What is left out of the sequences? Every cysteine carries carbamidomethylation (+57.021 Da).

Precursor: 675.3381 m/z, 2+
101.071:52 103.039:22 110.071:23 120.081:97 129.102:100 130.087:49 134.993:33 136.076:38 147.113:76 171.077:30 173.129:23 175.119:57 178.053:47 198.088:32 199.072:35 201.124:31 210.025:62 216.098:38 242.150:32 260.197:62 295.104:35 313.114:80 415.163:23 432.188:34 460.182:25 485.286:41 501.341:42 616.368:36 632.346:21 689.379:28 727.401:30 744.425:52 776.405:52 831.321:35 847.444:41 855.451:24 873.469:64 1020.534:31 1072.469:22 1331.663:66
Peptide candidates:
- QSNFEQDLQLK 99%
PTMs: none
Formula: C58H92N16O21
Explained intensity: 59%
Bonds covered: 8 of 10
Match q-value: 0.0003
Source protein: tRNA (guanine(10)-N(2))-methyltransferase (TRM11, Q12463)
Location: 86-96
Protein's organism: Saccharomyces cerevisiae
Fragment annotation: a1 101.071, immonium F 120.081, y1-H2O 129.102, y1-NH3 130.087, y1 147.113, b2-H2O 198.088, b2-NH3 199.072, b2 216.098, internal LQ 242.150, y2 260.197, b3-NH3 313.114, b4-NH3 460.182, y4 501.341, y5 616.368, y6-NH3 727.401, y6 744.425, b7-H2O 831.321, y7-H2O 855.451, y7 873.469, y8 1020.534, b9-H2O 1072.469

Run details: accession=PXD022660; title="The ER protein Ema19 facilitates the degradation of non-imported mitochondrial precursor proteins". Organisms in this study: Chlamydomonas reinhardtii and Saccharomyces cerevisiae. Conditions of this sample: material: cell lysate; medium: full medium with 2% glucose; extract: GFP-Trap co-immunoprecipitation, on-bead tryptic digest. The digestion used trypsin. The instrument was Q Exactive HF. Charge deconvolution was applied to those fragments whose charge was readable.